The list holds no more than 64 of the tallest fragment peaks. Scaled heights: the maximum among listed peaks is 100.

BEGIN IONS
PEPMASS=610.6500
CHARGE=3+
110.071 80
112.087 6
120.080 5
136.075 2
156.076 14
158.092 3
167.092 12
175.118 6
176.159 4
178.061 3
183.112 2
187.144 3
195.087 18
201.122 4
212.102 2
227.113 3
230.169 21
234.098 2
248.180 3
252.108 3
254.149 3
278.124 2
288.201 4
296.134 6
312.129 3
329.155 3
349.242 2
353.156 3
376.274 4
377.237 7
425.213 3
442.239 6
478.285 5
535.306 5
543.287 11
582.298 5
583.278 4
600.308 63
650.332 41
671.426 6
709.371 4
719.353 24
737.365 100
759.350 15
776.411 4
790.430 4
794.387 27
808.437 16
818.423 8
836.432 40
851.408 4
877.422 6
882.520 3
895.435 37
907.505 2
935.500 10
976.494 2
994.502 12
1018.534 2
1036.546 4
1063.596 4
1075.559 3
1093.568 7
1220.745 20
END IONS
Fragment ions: 110.071 imm H; 112.087 imm R-17; 120.080 imm F; 158.092 y1-17; 167.092 internal GH-28; 175.118 y1; 183.112 internal VT-18; 195.087 internal GH; 201.122 internal VT; 230.169 cleaved tag; 252.108 internal GHG; 278.124 internal TGH-18; 296.134 internal TGH; 312.129 y3-17; 329.155 y3; 349.242 a1; 353.156 internal TGHG; 377.237 b1; 425.213 y4-17; 442.239 y4; 478.285 b2; 535.306 b3; 543.287 y5; 582.298 y6-18; 583.278 y6-17; 600.308 y6; 650.332 b4; 709.371 a5; 719.353 b5-18; 737.365 b5; 794.387 y8; 808.437 a6; 818.423 b6-18; 836.432 b6; 877.422 y9-18; 895.435 y9; 907.505 a7; 935.500 b7; 976.494 y10-18; 994.502 y10; 1018.534 b8-18; 1036.546 b8; 1075.559 b9-18; 1093.568 b9
Top candidate: (tmt)-FTGDSVVTGHGTIN(-nh3)GR
ID confidence: moderate, 75%

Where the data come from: The sample originates from Nematostella vectensis. Sample conditions: material: decellularized mesoglea (extracellular matrix). The protease here was trypsin. Tandem mass spectra were obtained on Q Exactive.